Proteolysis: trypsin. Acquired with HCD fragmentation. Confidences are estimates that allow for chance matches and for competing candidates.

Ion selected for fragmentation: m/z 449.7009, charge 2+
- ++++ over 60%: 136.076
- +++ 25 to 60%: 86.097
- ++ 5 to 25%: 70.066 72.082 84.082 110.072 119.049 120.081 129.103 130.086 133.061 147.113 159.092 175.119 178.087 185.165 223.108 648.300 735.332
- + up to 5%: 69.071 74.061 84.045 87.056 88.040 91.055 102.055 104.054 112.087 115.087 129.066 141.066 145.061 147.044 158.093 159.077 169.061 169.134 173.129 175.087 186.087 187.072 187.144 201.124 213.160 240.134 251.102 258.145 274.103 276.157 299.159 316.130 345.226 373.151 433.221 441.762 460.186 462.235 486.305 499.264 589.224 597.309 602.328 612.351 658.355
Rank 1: YSGEWEK (confidence 0.98)
Modified residues: none
Calculated mass: 897.3868 Da
Cleavages seen: 5 of 6
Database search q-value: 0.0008
Measured neutral mass: 897.387 Da
Order taken from the database: G3-E4
Fragment ions: {"84.045": "immonium E-H2O", "84.082": "immonium K-NH3", "102.055": "immonium E", "129.103": "y1-H2O", "130.086": "y1-NH3", "136.076": "immonium Y", "145.061": "int SG", "147.113": "y1", "159.077": "int GE-CO", "159.092": "immonium W", "169.061": "int GE-H2O", "187.072": "int GE", "223.108": "a2", "251.102": "b2", "258.145": "y2-H2O", "274.103": "int SGE", "276.157": "y2", "316.130": "int EW", "373.151": "int GEW", "460.186": "int SGEW", "462.235": "y3", "648.300": "y5", "735.332": "y6"}